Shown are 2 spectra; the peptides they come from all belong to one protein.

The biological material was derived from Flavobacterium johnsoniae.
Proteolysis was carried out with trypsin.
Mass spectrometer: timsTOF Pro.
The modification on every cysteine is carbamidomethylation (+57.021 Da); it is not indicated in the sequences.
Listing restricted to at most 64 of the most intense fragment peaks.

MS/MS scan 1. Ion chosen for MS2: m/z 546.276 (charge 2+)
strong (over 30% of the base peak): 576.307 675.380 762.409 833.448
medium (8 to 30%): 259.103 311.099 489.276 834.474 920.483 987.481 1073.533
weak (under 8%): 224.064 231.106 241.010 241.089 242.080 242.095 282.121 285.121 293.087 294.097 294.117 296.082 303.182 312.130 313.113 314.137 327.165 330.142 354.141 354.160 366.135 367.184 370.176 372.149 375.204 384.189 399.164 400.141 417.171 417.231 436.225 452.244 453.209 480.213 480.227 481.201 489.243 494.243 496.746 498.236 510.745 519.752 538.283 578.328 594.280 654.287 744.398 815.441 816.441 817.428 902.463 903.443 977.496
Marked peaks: 303.18 (y2 +QR); 489.28 (y4 +SV); 576.31 (y5 +S); 675.38 (y6 +V); 762.41 (y7 +S); 833.45 (y8 +A); 417.23 (y8 2+); 920.48 (y9 +S); 977.50 (y10 +G); 259.10 (b3 +NGS); 330.14 (b4 +A); 417.17 (b5 +S); 744.40 (y7-H2O); 815.44 (y8-H2O); 902.46 (y9-H2O); 903.44 (y9-NH3); 241.09 (b3-H2O); 242.08 (b3-NH3); 312.13 (b4-H2O); 313.11 (b4-NH3); 399.16 (b5-H2O); 400.14 (b5-NH3); 498.24 (b6-H2O); 231.11 (a3)
Likeliest peptide: NGSASVSSVQR, high

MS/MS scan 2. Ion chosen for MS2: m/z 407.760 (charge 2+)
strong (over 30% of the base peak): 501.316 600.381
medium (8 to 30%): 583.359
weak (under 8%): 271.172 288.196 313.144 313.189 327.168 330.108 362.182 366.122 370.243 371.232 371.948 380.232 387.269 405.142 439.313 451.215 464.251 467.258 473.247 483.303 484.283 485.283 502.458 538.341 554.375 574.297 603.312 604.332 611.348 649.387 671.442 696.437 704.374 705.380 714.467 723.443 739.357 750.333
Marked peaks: 387.27 (y3 +VIR); 501.32 (y4 +N); 600.38 (y5 +V); 271.17 (y2-NH3); 370.24 (y3-NH3); 483.30 (y4-H2O); 484.28 (y4-NH3); 583.36 (y5-NH3); 696.44 (y6-NH3); 313.19 (internal VNV)
Likeliest peptide: TLVNVIR, fairly high

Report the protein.
Starch-binding associating with outer membrane (SAMN05444388_11738, A0A1M5VFK1).

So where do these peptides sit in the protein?
NGSASVSSVQR (337-347), TLVNVIR (521-527).

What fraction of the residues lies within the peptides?
3% coverage, from 18 of 646 residues.